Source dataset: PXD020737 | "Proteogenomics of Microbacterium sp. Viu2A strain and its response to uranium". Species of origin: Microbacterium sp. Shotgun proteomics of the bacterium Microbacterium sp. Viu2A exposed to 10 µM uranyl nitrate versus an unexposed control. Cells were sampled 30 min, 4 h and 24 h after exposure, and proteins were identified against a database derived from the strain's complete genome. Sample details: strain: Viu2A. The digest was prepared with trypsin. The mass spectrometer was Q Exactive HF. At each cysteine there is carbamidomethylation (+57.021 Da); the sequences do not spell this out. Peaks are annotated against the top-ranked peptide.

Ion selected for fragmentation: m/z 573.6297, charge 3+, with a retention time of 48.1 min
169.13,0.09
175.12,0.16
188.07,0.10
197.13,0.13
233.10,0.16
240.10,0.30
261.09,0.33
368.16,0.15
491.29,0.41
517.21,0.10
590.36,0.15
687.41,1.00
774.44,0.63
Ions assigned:
y1 +R: 175.12
y4 +TSK: 491.29
y5 +V: 590.36
y6 +P: 687.41
y7 +S: 774.44
b2 +ME: 261.09
b4 +QQ: 517.21
a2: 233.10
int PV-CO: 169.13
int PV: 197.13
Candidate peptides:
- MEQQIDSLSPVTSKR: near certain
Mass error: +0.2 ppm; Share of listed intensity explained: 85%; Protein: Polyribonucleotide nucleotidyltransferase (pnp, A0A4Y4B6L8); Measured neutral mass: 1717.867 Da; Stretches of unproven order: M1-E2, I5-L8, T12-K14